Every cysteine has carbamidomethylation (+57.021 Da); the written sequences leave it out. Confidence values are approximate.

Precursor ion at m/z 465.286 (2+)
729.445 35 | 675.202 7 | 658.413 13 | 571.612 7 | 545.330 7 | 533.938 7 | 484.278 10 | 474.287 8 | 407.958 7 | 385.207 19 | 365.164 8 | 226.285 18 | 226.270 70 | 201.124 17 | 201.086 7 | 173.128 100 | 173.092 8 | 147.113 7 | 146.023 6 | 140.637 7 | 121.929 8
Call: TVAIAEVVK 0.99
PTMs: none
Formula: C42H76N10O13
Calculated monoisotopic mass: 928.5593 Da
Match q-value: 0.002
Protein: DNA/RNA-binding protein Alba-like domain-containing protein (CHLRE_09g409500v5, A0A2K3DFH7)
Protein's organism: Chlamydomonas reinhardtii
Residues whose order the peaks leave open: T1-V2, E6-V8
Marked peaks:
729.445 35 y7 | 675.202 7 unassigned | 658.413 13 y6 | 571.612 7 unassigned | 545.330 7 y5 | 533.938 7 unassigned | 484.278 10 unassigned | 474.287 8 y4 | 407.958 7 unassigned | 385.207 19 internal AIAE | 365.164 8 unassigned | 226.285 18 unassigned | 226.270 70 unassigned | 201.124 17 b2 | 201.086 7 internal AE | 173.128 100 a2 | 173.092 8 internal AE-CO | 147.113 7 y1 | 146.023 6 unassigned | 140.637 7 unassigned | 121.929 8 unassigned

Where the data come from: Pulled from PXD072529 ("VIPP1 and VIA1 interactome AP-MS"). Species in the dataset: Synechocystis sp. PCC 6803 and Chlamydomonas reinhardtii. Digitonin lysis, anti-VIPP1 (Protein A Dynabeads) or anti-FLAG M2 immunoprecipitation, SDS-PAGE, in-gel reduction, alkylation and trypsin digestion; nano-LC C18 with Orbitrap Exploris 480 FAIMS DDA or Orbitrap Astral DIA. Experimental condition: extract: co-immunoprecipitation eluate, in-gel trypsin digest. Cleavage enzyme: trypsin. Peptide fragmentation: HCD.